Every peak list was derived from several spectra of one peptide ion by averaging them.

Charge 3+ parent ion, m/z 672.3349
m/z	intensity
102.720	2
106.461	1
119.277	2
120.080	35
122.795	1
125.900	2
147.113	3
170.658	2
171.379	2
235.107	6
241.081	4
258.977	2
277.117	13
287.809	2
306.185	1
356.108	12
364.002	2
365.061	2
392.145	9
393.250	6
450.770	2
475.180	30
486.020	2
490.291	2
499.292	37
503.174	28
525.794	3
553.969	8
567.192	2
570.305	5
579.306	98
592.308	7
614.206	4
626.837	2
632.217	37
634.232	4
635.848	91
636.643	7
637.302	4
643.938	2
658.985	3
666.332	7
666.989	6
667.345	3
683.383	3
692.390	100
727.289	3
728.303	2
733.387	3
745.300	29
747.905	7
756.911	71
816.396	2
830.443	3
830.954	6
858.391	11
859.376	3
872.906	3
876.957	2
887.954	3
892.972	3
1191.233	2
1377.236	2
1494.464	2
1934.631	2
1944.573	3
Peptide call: Q[Gln->pyro-Glu]EDFELLC[Carbamidomethyl]PDGTRKPVK
Confidence in the match: very strong, 99%
Competing matches: none in contention
Chemical formula: C88H139N23O29S | Calculated mass: 2013.9830 Da | Cleavages seen: 9 of 16 | Order not shown by the fragments: Q1-E2, P9-D10, G11-V16
Assigned peaks:
120.080: imm(F)
147.113: y1
241.081: b2
277.117: int(FE)
356.108: b3
392.145: int(EDF)
393.250: y7++
475.180: a4
490.291: y9-H2O++
499.292: y9++
503.174: b4
553.969: y14+++
570.305: y10-H2O++
579.306: y10++
592.308: y15+++
614.206: b5-H2O
626.837: y11-H2O++
632.217: b5
635.848: y11++
666.332: parent-H2O+++
683.383: y12-H2O++
692.390: y12++
727.289: b6-H2O
728.303: b6-H2O M+1
745.300: b6
747.905: y13-H2O++
756.911: y13++
830.443: y14++
830.954: y14++ M+1
858.391: b7
887.954: y15++

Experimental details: Taxonomy: Mus musculus. Fragmentation: HCD.